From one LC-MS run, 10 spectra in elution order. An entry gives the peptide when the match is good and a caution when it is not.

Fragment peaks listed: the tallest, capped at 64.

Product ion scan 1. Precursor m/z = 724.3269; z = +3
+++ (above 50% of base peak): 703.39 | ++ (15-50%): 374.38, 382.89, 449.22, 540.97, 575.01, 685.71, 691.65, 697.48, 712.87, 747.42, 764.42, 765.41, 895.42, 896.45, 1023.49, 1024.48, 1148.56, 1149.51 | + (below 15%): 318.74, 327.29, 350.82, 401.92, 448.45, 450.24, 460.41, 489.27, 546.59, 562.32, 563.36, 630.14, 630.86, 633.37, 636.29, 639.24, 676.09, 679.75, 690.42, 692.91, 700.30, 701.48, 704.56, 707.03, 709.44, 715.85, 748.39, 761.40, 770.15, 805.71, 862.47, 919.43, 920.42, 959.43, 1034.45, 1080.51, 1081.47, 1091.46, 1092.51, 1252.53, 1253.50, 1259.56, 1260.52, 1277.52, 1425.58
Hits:
1. (+229.16)-MQM(+15.99)QMQGGDGDGGALGHHV | 0.80
2. (+229.16)-M(+15.99)QMQMQGGDGDGGALGHHV | 0.20
Localization is not certain.
What each peak is for the leading candidate: 374.38: y8++, 448.45: b5++, 449.22: y4, 450.24: y4 M+1, 460.41: y10++, 489.27: b2, 540.97: b7++, 546.59: y12++, 562.32: y5, 563.36: y5 M+1, 575.01: y13++, 633.37: y6, 636.29: b3, 685.71: b18+++, 690.42: y7, 712.87: b11++, 747.42: y8, 748.39: y8 M+1, 764.42: b4, 765.41: b4 M+1, 862.47: y9, 895.42: b5, 896.45: b5 M+1, 919.43: y10, 1023.49: b6, 1034.45: y11, 1080.51: b7, 1091.46: y12, 1092.51: y12 M+1, 1148.56: y13, 1252.53: b9, 1253.50: b9 M+1, 1259.56: y14-NH3

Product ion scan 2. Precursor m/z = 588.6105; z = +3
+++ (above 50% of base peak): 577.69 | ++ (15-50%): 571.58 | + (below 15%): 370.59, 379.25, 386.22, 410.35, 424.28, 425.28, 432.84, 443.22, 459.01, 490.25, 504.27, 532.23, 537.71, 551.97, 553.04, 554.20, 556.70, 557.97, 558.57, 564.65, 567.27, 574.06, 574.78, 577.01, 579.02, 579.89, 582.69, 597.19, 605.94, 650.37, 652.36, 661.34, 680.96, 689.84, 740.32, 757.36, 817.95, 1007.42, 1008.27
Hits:
1. (+229.16)-YEQGT(-18.01)GC(+57.02)WQGPNR | 0.85
Calculated mass: 1762.8048 Da
What each peak is: 386.22: y3, 424.28: b6++, 443.22: y4, 557.97: y10++, 582.69: prec-H2O+++, 652.36: b9-H2O++, 661.34: b9++, 689.84: b10++, 757.36: y6, 1007.42: b7, 1008.27: b7 M+1

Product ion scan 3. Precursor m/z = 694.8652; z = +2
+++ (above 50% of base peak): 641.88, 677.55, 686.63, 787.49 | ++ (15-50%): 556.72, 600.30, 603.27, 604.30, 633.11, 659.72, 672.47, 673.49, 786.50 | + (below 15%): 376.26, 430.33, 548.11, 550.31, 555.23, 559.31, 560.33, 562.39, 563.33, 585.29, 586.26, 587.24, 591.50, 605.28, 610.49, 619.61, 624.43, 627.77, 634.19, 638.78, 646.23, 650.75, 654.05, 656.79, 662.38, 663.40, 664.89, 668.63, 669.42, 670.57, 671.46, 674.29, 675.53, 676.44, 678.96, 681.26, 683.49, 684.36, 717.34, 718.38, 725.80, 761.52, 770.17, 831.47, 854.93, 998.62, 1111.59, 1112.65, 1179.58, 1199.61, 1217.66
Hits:
1. (+229.16)-SLELNPNNSTA | 0.99
Calculated mass: 1387.7146 Da; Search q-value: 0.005
What each peak is: 430.33: b2, 559.31: b3, 585.29: y6-H2O, 586.26: y6-NH3, 603.27: y6, 672.47: b4, 717.34: y7, 786.50: b5, 1111.59: b8

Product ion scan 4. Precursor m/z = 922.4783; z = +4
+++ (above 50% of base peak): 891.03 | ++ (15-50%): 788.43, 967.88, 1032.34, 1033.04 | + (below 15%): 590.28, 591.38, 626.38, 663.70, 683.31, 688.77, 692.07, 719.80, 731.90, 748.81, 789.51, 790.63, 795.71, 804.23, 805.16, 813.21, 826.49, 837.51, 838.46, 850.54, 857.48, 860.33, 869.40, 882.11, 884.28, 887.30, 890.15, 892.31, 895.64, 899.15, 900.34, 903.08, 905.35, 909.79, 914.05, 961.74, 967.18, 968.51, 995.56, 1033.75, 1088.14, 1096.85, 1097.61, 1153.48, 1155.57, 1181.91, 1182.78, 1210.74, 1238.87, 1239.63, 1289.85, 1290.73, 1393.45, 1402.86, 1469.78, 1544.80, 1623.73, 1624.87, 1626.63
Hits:
1. (+229.16)-TASTPTPPQTGGGLEPQAN(+0.98)GETPQVAVIVRPDDR | 0.75
2. (+229.16)-TASTPTPPQTGGGLEPQ(+0.98)ANGETPQVAVIVRPDDR | 0.05
Localization is not certain.
What each peak is for the leading candidate: 590.28: b4, 591.38: b4 M+1, 688.77: y19+++, 788.43: b6, 789.51: b6 M+1, 857.48: a7, 967.18: y28+++, 1032.34: y19++, 1096.85: y20++, 1238.87: y24++

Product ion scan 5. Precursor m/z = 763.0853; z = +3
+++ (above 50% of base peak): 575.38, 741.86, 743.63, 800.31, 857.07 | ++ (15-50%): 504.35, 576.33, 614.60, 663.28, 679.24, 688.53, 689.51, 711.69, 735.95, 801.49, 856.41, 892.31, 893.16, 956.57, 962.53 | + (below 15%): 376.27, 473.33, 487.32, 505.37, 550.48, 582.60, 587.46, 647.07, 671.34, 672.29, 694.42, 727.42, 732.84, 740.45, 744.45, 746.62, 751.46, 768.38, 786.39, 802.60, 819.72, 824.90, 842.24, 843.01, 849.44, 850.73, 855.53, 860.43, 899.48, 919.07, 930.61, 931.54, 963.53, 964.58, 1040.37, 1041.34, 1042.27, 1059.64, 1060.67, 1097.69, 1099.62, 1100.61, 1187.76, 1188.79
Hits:
1. (+229.16)-MNM(+15.99)NILHQEELIAQK(+229.16) with an M+1 precursor | 0.75
2. (+229.16)-M(+15.99)NMNILHQEELIAQK(+229.16) with an M+1 precursor | 0.20
Localization is not certain.
What each peak is for the leading candidate: 376.27: y1, 487.32: y2-NH3, 504.35: y2, 505.37: y2 M+1, 550.48: b7++, 575.38: y3, 576.33: y3 M+1, 614.60: b8++, 663.28: y9++, 679.24: b9++, 688.53: y4, 689.51: y4 M+1, 743.63: b10++, 800.31: b11++, 849.44: b5, 856.41: b12++, 892.31: b13++, 930.61: y6, 931.54: y6 M+1, 962.53: b6, 1059.64: y7, 1060.67: y7 M+1, 1099.62: b7, 1187.76: y8

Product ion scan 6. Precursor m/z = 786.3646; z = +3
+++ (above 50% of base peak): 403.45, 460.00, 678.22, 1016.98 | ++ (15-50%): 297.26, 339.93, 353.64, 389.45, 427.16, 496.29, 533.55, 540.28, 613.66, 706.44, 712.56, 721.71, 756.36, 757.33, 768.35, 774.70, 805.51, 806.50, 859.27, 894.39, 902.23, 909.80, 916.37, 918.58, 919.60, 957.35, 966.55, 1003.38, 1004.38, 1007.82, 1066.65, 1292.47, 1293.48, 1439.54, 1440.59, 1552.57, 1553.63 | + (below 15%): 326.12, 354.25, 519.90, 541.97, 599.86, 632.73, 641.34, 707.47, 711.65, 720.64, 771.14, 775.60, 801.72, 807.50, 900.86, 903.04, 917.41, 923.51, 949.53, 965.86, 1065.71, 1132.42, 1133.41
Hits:
1. (+229.16)-HEPLVLFC(+57.02)ESC(+57.02)DTLTC(+47.98)R | 0.85
Calculated mass: 2356.0700 Da
What each peak is: 297.26: b3++, 326.12: y2, 353.64: b4++, 403.45: b5++, 427.16: y3, 460.00: b6++, 496.29: b2, 533.55: b7++, 540.28: y4, 613.66: b8++, 641.34: y5, 678.22: b9++, 706.44: b4, 707.47: b4 M+1, 712.56: b10-H2O++, 721.71: b10++, 756.36: y6, 757.33: y6 M+1, 801.72: b11++, 805.51: b5, 806.50: b5 M+1, 859.27: b12++, 909.80: b13++, 916.37: y7, 918.58: b6, 919.60: b6 M+1, 965.86: b14++, 1003.38: y8, 1004.38: y8 M+1, 1016.98: b15++, 1065.71: b7, 1132.42: y9, 1292.47: y10, 1293.48: y10 M+1, 1439.54: y11, 1552.57: y12

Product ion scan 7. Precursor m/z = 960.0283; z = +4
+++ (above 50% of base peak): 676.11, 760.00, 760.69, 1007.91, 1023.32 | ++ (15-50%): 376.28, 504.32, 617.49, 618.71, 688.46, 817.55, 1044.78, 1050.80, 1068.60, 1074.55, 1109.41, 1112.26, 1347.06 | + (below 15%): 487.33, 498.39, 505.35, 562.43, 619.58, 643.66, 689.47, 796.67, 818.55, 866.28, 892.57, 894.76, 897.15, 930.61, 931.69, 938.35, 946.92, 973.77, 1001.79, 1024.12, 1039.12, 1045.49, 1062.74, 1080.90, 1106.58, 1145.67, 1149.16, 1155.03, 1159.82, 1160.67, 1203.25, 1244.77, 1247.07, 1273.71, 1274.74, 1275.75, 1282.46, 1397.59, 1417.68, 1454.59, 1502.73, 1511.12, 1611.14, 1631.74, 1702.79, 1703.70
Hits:
1. (+229.16)-K(+229.16)PTPIQLNPAPDGSAVN(+0.98)GTSSAETNLEALQK(+229.16) | 0.85
Calculated mass: 3836.0776 Da; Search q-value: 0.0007
What each peak is: 376.28: y1, 487.33: y2-NH3, 498.39: b5++, 504.32: y2, 505.35: y2 M+1, 562.43: b6++, 617.49: y3, 676.11: b8++, 688.46: y4, 689.47: y4 M+1, 760.00: b10++, 817.55: y5, 818.55: y5 M+1, 866.28: b12++, 894.76: b13++, 897.15: y15++, 930.61: y6, 931.69: y6 M+1, 938.35: b14++, 946.92: y16++, 973.77: b15++, 1023.32: b16++, 1044.78: y7, 1080.90: b17++, 1109.41: b18++, 1145.67: y8, 1159.82: b19++, 1203.25: b20++, 1247.07: b21++, 1282.46: b22++, 1347.06: b23++, 1454.59: b25++, 1511.12: b26++, 1611.14: b28++

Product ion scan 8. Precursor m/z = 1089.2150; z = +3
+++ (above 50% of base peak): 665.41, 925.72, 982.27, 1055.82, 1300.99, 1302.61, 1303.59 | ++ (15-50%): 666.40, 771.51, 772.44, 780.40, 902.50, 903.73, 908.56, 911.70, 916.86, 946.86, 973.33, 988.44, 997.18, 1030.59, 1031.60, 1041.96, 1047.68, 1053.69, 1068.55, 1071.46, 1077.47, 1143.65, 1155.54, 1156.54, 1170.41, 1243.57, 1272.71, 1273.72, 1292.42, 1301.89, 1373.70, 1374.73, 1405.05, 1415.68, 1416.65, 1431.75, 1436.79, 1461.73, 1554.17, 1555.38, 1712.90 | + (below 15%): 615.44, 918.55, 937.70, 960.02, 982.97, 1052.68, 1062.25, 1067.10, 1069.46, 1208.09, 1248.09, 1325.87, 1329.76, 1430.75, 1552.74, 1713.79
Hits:
1. (+229.16)-NIGTGVMQIETGPAN(+0.98)HIFSC(+57.02)GADGTMK(+229.16) | 0.80
2. (+229.16)-NIGTGVMQIETGPANHIFSC(+57.02)GADGTMK(+229.16) with an M+1 precursor | 0.10
The extra dalton could be deamidation or an isotope peak.
What each peak is for the leading candidate: 615.44: b4, 665.41: y4, 666.40: y4 M+1, 771.51: b6, 780.40: y5, 902.50: b7, 908.56: y7, 918.55: y15++, 925.72: b16++, 946.86: y16++, 982.27: b17++, 988.44: y17-H2O++, 997.18: y17++, 1030.59: b8, 1031.60: b8 M+1, 1055.82: b18++, 1062.25: y18++, 1068.55: y8, 1069.46: y8 M+1, 1143.65: b9, 1155.54: y9, 1156.54: y9 M+1, 1208.09: b21++, 1243.57: b22++, 1248.09: y21++, 1272.71: b10, 1273.72: b10 M+1, 1300.99: b23++, 1302.61: y10, 1303.59: y10 M+1, 1329.76: b24++, 1373.70: b11, 1374.73: b11 M+1, 1405.05: y25++, 1415.68: y11, 1416.65: y11 M+1, 1430.75: b12, 1436.79: b26-H2O++, 1461.73: y26++, 1552.74: y12

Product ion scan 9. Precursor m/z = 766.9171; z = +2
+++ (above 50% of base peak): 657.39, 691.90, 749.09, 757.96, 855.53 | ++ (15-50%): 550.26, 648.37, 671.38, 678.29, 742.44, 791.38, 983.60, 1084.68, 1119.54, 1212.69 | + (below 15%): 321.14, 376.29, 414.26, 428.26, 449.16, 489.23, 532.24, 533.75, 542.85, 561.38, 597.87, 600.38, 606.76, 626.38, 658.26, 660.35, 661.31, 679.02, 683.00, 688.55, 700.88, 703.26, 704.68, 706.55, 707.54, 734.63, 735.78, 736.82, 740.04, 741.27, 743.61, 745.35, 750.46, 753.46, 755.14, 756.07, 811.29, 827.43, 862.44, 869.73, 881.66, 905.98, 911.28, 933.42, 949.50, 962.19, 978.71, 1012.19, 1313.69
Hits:
1. (+229.16)-AIWAALQTQTSN | 0.99
Calculated mass: 1531.8197 Da; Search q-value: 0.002
What each peak is: 321.14: y3, 414.26: b2, 449.16: y4, 532.24: y5-H2O, 550.26: y5, 600.38: b3, 660.35: y6-H2O, 671.38: b4, 678.29: y6, 742.44: b5, 743.61: b5 M+1, 757.96: prec-H2O++, 791.38: y7, 855.53: b6, 862.44: y8, 933.42: y9, 983.60: b7, 1084.68: b8, 1119.54: y10, 1212.69: b9, 1313.69: b10

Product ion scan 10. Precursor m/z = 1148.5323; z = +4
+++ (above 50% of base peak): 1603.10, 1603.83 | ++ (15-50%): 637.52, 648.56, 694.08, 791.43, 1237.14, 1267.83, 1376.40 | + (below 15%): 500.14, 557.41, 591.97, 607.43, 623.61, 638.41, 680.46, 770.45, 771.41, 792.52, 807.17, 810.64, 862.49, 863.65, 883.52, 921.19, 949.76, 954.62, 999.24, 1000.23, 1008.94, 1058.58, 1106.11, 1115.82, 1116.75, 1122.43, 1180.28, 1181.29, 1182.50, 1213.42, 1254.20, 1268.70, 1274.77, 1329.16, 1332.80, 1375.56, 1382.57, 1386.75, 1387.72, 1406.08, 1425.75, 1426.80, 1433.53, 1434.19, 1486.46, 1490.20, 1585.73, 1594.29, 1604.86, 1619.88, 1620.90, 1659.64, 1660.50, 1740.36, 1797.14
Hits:
1. (+229.16)-VSMEDAHNC(+57.02)IPELDSETAMFSVYDGHGGEEVALYC(+57.02)AK(+229.16) with an M+1 precursor | 0.98
Calculated mass: 4589.0901 Da; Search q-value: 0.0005
What each peak is: 557.41: b8++, 591.97: y8++, 607.43: y3, 637.52: b9++, 694.08: b10++, 770.45: y4, 771.41: y4 M+1, 791.43: b5, 792.52: b5 M+1, 810.64: y13++, 862.49: b6, 883.52: y5, 921.19: b14++, 954.62: y6, 1254.20: b20++, 1267.83: y21++, 1386.75: b10, 1387.72: b10 M+1, 1425.75: y11, 1426.80: y11 M+1, 1433.53: y24++, 1486.46: b24++, 1603.10: y27++, 1619.88: y13, 1620.90: y13 M+1, 1659.64: y28++

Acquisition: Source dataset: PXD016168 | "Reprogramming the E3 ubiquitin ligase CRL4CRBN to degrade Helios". Origin (species): Homo sapiens. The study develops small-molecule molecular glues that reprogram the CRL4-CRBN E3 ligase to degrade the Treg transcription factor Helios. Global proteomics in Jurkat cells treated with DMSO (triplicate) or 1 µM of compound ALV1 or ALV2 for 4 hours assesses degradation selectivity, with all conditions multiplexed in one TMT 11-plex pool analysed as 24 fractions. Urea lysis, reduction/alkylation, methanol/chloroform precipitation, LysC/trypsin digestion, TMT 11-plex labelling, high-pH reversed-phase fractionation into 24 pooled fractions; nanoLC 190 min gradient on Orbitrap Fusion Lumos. Sample conditions: run type: fraction series; strain: Jurkat; material: cells; health: T-cell acute lymphoblastic leukemia cell line; time: 4 hours; tmt channels: vehicle (DMSO) x3, ALV1 1 µM, ALV2 1 µM; fraction: 9. The proteins had been digested by trypsin. Spectra were acquired by CID fragmentation; the instrument was Orbitrap Fusion Lumos. Fragments were measured at unit resolution, so match them within 0.5 m/z.